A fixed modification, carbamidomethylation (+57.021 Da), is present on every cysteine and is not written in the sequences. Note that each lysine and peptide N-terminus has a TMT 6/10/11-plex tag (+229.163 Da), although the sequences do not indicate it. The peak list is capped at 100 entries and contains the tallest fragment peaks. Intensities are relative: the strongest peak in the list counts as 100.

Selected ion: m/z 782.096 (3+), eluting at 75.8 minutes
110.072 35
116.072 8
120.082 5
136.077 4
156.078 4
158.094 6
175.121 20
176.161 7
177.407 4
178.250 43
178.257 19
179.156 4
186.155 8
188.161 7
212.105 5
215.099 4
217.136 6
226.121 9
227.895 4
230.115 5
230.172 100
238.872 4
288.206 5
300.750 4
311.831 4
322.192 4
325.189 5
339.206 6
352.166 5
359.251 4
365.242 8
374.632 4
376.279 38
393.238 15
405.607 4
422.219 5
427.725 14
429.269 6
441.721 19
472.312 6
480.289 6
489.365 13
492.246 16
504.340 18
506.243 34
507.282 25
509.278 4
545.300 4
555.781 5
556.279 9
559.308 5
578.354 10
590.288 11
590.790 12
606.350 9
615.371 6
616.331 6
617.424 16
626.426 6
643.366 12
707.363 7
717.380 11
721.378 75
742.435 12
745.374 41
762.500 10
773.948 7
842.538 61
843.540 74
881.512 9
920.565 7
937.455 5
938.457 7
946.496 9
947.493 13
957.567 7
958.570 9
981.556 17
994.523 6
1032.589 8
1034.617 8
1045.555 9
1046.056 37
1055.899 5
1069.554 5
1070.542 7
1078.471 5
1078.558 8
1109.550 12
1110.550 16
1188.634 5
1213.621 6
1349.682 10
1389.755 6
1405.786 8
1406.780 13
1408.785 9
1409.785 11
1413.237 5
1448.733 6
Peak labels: 376.28 y(1) | 489.37 y(2) | 762.50 y(5) | 920.57 y(7) | 1034.62 y(8) | 559.31 b(4) | 616.33 b(5) | 745.37 b(6) | 441.72 b(7)^2+ | 506.24 b(8)^2+ | 1110.55 b(9) | 555.78 b(9)^2+ | 359.25 y(1)-NH3 | 590.29 b(10)-H2O^2+ | 717.38 a(6) | 110.07 imm(H) | 230.17 whole tag | 590.79 b(10)-H2O^2+ M+1
Likeliest peptide: GGQSGEHEVSLNSASSVLK
ID confidence: 99%
Mods: only the fixed ones; Monoisotopic mass: 2343.2436 Da; Explained intensity: 29%; Bonds covered: 11 of 18; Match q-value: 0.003; Source protein: D-alanine--D-alanine ligase (ddl, B8FWD5); Organism: Desulfitobacterium hafniense; Observed mass: 2343.266 Da

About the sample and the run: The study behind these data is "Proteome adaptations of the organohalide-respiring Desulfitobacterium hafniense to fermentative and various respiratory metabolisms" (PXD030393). Sample from Desulfitobacterium hafniense DCB-2. The peptides result from digestion with trypsin. Instrument: Orbitrap Fusion Lumos, HCD.